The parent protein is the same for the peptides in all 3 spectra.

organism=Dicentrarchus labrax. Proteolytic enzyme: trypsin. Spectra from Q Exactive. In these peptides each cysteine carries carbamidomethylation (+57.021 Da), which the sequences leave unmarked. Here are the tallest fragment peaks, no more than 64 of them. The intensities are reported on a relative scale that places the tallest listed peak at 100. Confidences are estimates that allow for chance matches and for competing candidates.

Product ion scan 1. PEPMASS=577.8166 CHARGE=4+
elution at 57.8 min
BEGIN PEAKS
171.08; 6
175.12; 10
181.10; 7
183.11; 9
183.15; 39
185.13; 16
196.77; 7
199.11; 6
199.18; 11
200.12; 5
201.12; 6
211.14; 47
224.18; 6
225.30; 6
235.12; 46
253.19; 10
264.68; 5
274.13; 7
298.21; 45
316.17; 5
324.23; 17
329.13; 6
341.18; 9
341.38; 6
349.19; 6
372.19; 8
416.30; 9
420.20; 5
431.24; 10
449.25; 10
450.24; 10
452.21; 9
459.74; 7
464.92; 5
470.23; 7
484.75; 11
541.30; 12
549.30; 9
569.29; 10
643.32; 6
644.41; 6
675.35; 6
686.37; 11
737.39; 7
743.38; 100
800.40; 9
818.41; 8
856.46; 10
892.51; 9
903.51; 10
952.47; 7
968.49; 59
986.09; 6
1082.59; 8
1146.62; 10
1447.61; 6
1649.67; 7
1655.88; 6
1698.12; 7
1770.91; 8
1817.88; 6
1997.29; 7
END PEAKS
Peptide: HPTIPDKEVPLLPANHVTMAK
Confidence: near certain, 99%
Peak annotations: 201.12 is y2-NH3, 235.12 is b2, 324.23 is internal-PLL, 341.18 is internal-PDK, 349.19 is y3, 420.20 is internal-PANH, 431.24 is y12^3+, 449.25 is b4, 450.24 is y4, 459.74 is b8^2+, 470.23 is internal-PDKE, 484.75 is y9^2+, 541.30 is y10^2+, 549.30 is y5, 569.29 is internal-PDKEV, 643.32 is b6-H2O, 686.37 is y6, 800.40 is y7, 968.49 is y9

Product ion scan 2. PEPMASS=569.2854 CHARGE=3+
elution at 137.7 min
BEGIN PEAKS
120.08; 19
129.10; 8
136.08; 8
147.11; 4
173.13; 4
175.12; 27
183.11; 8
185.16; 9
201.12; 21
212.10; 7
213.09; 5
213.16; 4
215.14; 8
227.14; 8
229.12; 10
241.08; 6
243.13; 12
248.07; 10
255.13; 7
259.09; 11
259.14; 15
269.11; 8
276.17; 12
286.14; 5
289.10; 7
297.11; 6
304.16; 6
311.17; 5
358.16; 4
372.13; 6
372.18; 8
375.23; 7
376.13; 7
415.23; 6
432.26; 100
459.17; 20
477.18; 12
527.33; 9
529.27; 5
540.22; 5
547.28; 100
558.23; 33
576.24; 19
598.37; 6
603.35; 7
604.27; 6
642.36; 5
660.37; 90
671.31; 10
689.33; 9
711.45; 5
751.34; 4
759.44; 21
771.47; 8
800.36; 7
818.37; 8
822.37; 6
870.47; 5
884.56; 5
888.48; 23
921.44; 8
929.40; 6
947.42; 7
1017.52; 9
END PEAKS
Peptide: SCQTVLEEVLDGVTR
Confidence: near certain, 99%
Peak annotations: 173.13 is internal-TV-CO, 175.12 is y1, 183.11 is internal-TV-H2O, 185.16 is internal-VL-CO, 201.12 is internal-TV, 213.16 is internal-VL, 215.14 is internal-LE-CO, 229.12 is internal-EV, 241.08 is internal-EE-H2O, 243.13 is internal-LE, 248.07 is b2, 259.09 is internal-EE, 259.14 is y2-NH3, 276.17 is y2, 286.14 is internal-LDG, 289.10 is internal-CQ, 358.16 is internal-EEV, 372.18 is internal-LEE, 375.23 is y3, 376.13 is b3, 415.23 is y4-NH3, 432.26 is y4, 459.17 is b4-H2O, 477.18 is b4, 529.27 is y5-H2O, 547.28 is y5, 558.23 is b5-H2O, 576.24 is b5, 642.36 is y6-H2O, 660.37 is y6, 671.31 is b6-H2O, 689.33 is b6, 759.44 is y7, 800.36 is b7-H2O, 818.37 is b7, 870.47 is y8-H2O, 888.48 is y8, 929.40 is b8-H2O, 947.42 is b8, 1017.52 is y9

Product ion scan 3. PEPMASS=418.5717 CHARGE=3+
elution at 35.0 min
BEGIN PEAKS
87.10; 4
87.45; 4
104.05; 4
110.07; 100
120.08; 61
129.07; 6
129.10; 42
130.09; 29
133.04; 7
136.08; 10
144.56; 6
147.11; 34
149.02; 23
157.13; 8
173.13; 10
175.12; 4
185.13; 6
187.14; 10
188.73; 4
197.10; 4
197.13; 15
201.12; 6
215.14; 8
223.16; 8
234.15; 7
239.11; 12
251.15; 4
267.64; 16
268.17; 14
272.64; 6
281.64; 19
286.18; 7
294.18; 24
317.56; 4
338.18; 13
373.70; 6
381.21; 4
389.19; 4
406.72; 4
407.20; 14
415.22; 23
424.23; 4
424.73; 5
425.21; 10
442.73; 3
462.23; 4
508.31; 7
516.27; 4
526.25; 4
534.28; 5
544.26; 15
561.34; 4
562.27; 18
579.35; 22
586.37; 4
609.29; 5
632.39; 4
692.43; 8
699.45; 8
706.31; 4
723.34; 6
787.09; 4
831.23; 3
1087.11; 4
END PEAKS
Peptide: HTVSHIATLFK
Confidence: near certain, 99%
Peak annotations: 110.07 is H immonium, 120.08 is F immonium, 129.10 is y1-H2O, 130.09 is y1-NH3, 147.11 is y1, 157.13 is internal-IA-CO, 173.13 is internal-TV-CO, 185.13 is internal-IA, 187.14 is internal-TL-CO, 197.13 is internal-TL-H2O, 201.12 is internal-TV, 215.14 is internal-TL, 223.16 is internal-HI-CO, 239.11 is b2, 251.15 is internal-HI, 268.17 is internal-IAT-H2O, 272.64 is b5-H2O^2+, 281.64 is b5^2+, 286.18 is internal-IAT, 294.18 is y2, 338.18 is b3, 373.70 is b7^2+, 407.20 is b4-H2O, 415.22 is b8-H2O^2+, 424.23 is b8^2+, 425.21 is b4, 508.31 is y4, 534.28 is a5, 544.26 is b5-H2O, 561.34 is y5-H2O, 562.27 is b5, 579.35 is y5, 692.43 is y6

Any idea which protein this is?
Isoleucine--tRNA ligase, mitochondrial (iars2, A0A8C4GS66).

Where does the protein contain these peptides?
HPTIPDKEVPLLPANHVTMAK (366-386), HTVSHIATLFK (548-558), SCQTVLEEVLDGVTR (844-858).

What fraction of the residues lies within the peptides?
5%, that is 47 of 1039 residues.